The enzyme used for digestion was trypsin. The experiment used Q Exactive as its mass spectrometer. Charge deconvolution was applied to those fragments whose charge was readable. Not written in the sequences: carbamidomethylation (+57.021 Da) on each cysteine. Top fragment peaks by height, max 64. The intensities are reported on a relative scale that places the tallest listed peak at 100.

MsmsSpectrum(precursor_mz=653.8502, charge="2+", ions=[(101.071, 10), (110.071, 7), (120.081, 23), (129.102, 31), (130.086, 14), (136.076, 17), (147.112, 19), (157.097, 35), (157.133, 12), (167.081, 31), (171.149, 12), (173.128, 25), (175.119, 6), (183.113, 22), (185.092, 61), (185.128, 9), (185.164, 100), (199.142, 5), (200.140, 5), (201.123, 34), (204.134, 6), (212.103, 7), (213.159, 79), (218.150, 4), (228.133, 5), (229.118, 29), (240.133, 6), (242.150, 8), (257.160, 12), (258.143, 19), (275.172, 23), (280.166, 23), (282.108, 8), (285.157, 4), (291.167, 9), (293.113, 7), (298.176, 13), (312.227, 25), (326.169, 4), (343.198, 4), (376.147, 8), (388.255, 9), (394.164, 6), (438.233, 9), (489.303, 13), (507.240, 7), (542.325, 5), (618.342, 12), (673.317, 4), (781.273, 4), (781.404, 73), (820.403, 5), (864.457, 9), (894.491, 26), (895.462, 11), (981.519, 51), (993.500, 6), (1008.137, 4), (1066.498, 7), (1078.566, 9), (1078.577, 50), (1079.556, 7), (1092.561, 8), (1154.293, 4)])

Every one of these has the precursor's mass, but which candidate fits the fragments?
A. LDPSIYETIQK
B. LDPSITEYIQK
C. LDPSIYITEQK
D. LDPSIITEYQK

A = LDPSIYETIQK. The matched b and y ions number 11 for A, 9 for B, 9 for C and 9 for D.

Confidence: 0.99
Fragment annotation: 147.112: y1 +K | 275.172: y2 +Q | 388.255: y3 +I | 489.303: y4 +T | 618.342: y5 +E | 781.404: y6 +Y | 894.491: y7 +I | 981.519: y8 +S | 1078.577: y9 +P | 229.118: b2 +LD | 326.169: b3 +P | 129.102: y1-H2O | 130.086: y1-NH3 | 257.160: y2-H2O | 258.143: y2-NH3 | 201.123: a2 | 298.176: a3 | 343.198: int. TIQ | 101.071: imm. Q | 136.076: imm. Y